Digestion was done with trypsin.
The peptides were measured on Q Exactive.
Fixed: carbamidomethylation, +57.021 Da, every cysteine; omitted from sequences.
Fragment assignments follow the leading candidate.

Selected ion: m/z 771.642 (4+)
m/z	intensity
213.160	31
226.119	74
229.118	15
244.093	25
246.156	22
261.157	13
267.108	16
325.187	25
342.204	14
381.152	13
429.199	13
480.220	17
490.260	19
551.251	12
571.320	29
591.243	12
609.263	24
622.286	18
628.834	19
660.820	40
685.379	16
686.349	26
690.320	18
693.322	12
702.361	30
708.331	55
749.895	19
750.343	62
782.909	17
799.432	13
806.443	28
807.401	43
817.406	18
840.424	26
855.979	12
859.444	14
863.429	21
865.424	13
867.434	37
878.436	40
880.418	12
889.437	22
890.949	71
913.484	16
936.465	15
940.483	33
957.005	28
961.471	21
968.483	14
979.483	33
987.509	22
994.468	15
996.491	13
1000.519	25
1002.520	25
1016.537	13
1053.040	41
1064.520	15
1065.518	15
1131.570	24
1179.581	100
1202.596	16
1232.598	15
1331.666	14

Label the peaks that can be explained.
m/z 226.119: int(PQ)
m/z 229.118: int(VE)
m/z 246.156: y2
m/z 267.108: b2
m/z 325.187: int(PQV)
m/z 381.152: b3
m/z 480.220: b4
m/z 609.263: b5
m/z 622.286: int(PFTFE)
m/z 690.320: b6-H2O
m/z 693.322: int(PFTFEA)
m/z 702.361: y19^3+
m/z 708.331: b6
m/z 782.909: y14^2+
m/z 807.401: b7
m/z 840.424: y15^2+
m/z 867.434: y7
m/z 878.436: b8
m/z 890.949: y16^2+
m/z 940.483: y17^2+
m/z 961.471: b9-H2O
m/z 968.483: y8
m/z 979.483: b9
m/z 1053.040: y19^2+
m/z 1064.520: y9-H2O
m/z 1065.518: y9-H2O isotope
m/z 1179.581: y10

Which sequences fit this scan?
1) EHNVEVVATPQVTN(deam)SGLKPNTPFTFEAR (98%)

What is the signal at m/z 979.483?
The signal at m/z 979.483 is annotated b9: the first 9 residues (EHNVEVVAT), charge 1+.

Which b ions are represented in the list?
b2, b3, b4, b5, b6, b7, b8 and b9.